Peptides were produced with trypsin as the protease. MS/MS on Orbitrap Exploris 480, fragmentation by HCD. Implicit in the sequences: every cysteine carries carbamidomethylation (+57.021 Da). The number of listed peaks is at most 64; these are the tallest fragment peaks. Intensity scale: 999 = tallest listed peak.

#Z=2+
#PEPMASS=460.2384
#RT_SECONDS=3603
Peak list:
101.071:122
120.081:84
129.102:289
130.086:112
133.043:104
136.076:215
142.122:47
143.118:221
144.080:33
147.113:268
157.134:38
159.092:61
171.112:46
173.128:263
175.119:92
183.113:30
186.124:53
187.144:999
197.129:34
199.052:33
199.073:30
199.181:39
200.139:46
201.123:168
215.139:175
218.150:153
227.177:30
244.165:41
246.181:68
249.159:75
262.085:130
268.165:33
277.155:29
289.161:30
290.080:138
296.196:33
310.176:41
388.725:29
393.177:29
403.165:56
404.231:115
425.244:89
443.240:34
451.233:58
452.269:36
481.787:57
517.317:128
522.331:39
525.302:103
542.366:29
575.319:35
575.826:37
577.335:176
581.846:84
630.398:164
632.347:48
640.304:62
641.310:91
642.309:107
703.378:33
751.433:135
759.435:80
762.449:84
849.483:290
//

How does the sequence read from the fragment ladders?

Neutral precursor mass: 918.462 Da, from m/z 460.2384 at charge 2+.

y ions read from the C-terminal end; the starting point is water plus a proton (19.018):
y1 147.113: +128.095 = K
y2 218.150: +71.037 = A
y3 404.231: +186.081 = W
y4 517.317: +113.086 = L/I
y5 630.398: +113.081 = L/I
y6 759.435: +129.037 = E
Subtract the last y ion from the whole peptide (MH+): 160.03 = C(+57.02)

Reading the b ions from the N-terminus, with a proton (1.007) as the start:
b2 290.080: +289.073 = a gap, perhaps C(+57.02) + E
b3 403.165: +113.085 = L/I

Match: CEILWAK, calculated mass 918.463 Da. The masses do not tell L from I, so that choice is not read from the ladders.

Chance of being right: 99%
Identified fragments:
129.102	y1-18
130.086	y1-17
133.043	a1
147.113	y1
159.092	immonium W
200.139	y2-18
201.123	y2-17
218.150	y2
262.085	a2
290.080	b2
403.165	b3
404.231	y3
451.233	precursor-18^2+
517.317	y4
630.398	y5
759.435	y6